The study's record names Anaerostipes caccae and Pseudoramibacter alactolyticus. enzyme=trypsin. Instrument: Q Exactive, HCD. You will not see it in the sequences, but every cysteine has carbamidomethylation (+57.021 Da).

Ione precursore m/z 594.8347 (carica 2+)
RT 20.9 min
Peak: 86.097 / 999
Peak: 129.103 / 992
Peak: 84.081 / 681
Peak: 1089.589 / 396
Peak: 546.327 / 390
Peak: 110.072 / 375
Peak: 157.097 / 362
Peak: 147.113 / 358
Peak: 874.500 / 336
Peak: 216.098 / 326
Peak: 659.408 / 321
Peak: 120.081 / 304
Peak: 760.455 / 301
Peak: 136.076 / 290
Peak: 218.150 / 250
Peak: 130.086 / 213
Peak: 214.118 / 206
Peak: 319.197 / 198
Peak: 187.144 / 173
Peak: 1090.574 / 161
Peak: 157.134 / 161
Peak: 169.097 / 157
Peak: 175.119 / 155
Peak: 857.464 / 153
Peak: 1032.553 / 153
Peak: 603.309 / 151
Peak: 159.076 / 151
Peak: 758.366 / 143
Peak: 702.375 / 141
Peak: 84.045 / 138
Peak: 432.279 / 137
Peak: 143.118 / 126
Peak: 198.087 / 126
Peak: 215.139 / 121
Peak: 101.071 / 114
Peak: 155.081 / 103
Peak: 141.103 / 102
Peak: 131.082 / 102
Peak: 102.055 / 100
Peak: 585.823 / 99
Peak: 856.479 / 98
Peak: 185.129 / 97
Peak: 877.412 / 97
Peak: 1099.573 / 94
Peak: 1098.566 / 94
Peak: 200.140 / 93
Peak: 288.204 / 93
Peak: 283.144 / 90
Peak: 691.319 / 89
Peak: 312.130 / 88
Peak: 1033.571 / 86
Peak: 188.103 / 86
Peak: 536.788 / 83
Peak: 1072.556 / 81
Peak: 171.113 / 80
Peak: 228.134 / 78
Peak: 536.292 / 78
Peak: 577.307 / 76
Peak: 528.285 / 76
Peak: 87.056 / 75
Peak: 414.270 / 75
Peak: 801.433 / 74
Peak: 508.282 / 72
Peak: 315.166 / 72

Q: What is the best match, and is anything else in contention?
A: VGGTNTLNLTAK (secure)

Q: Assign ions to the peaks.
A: [(147.113, "y1"), (218.150, "y2"), (319.197, "y3"), (432.279, "y4"), (546.327, "y5"), (659.408, "y6"), (760.455, "y7"), (874.500, "y8"), (1089.589, "y11"), (157.097, "b2"), (214.118, "b3"), (315.166, "b4"), (130.086, "y1-NH3"), (200.140, "y2-H2O"), (414.270, "y4-H2O"), (856.479, "y8-H2O"), (857.464, "y8-NH3"), (1072.556, "y11-NH3"), (536.292, "y11-H2O^2"), (536.788, "y11-NH3^2"), (129.103, "a2"), (585.823, "parent-H2O^2"), (131.082, "int. GT-CO"), (159.076, "int. GT"), (187.144, "int. TL-CO"), (188.103, "int. TN-CO"), (198.087, "int. TN-H2O"), (215.139, "int. TL"), (216.098, "int. TN"), (228.134, "int. LN"), (84.081, "Imm-K-NH3"), (86.097, "Imm-L/I"), (87.056, "Imm-N")]

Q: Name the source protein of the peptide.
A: Fibronectin type III domain protein (ANACAC_03603, B0MIZ8, Anaerostipes caccae), residues 241 to 252.

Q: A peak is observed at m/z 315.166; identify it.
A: m/z 315.166 is b4: the first 4 residues (VGGT), charge 1+.

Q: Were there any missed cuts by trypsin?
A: The peptide contains none.

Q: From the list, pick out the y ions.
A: y1, y2, y3, y4, y5, y6, y7, y8 and y11.